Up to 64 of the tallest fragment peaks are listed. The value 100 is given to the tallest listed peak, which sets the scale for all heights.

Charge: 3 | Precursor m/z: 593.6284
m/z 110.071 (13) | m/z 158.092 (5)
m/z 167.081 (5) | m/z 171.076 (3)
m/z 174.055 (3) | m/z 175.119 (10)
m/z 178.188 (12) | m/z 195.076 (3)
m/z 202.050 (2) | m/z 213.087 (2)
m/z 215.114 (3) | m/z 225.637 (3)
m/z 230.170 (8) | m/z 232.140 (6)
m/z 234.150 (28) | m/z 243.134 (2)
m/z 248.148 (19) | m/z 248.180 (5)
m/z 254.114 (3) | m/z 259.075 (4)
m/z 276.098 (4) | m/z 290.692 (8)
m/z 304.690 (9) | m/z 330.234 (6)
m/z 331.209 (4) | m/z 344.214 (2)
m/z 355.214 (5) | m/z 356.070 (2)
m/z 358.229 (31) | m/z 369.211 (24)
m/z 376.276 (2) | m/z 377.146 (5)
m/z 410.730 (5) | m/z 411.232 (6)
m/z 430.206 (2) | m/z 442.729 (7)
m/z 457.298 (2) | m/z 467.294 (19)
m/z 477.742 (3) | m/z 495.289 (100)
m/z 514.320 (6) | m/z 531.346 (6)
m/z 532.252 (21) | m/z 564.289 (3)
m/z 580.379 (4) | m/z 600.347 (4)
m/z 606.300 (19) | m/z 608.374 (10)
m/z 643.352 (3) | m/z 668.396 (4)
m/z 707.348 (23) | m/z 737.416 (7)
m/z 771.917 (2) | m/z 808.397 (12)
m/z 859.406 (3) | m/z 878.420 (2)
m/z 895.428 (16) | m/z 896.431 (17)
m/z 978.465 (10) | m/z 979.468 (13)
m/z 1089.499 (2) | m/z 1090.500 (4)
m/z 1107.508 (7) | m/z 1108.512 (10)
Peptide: (+229.16)-QHIEM(+15.99)STTGW(+31.99)VGR
Confidence: 0.90
Precursor mass error: +0.8 ppm | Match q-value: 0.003 | Taxon: Homo sapiens | Precursor neutral mass: 1777.863 Da
Fragment matches: {"175.119": "y1", "232.140": "y2", "331.209": "y3", "606.300": "y5", "707.348": "y6", "808.397": "y7", "895.428": "y8", "358.229": "b1", "495.289": "b2", "248.148": "b2^2", "608.374": "b3", "304.690": "b3^2", "737.416": "b4", "369.211": "b4^2", "442.729": "b5^2", "158.092": "y1-NH3", "215.114": "y2-NH3", "532.252": "y4-NH3", "978.465": "y9-CH4SO", "1107.508": "y10-CH4SO", "330.234": "a1", "467.294": "a2", "580.379": "a3", "243.134": "int. IE", "276.098": "int. GW(+31.99)", "377.146": "int. TGW(+31.99)", "110.071": "H immonium", "230.170": "tag ion", "896.431": "y8 13C"}

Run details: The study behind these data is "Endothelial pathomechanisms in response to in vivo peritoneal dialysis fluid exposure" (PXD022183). The sample analysed here came from Homo sapiens. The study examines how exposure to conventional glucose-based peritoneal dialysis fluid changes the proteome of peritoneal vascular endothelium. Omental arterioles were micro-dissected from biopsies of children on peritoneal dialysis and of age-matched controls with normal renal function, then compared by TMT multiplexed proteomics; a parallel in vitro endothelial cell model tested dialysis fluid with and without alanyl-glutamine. For digestion, trypsin was used. The spectra come from Q Exactive, and fragmentation was by HCD.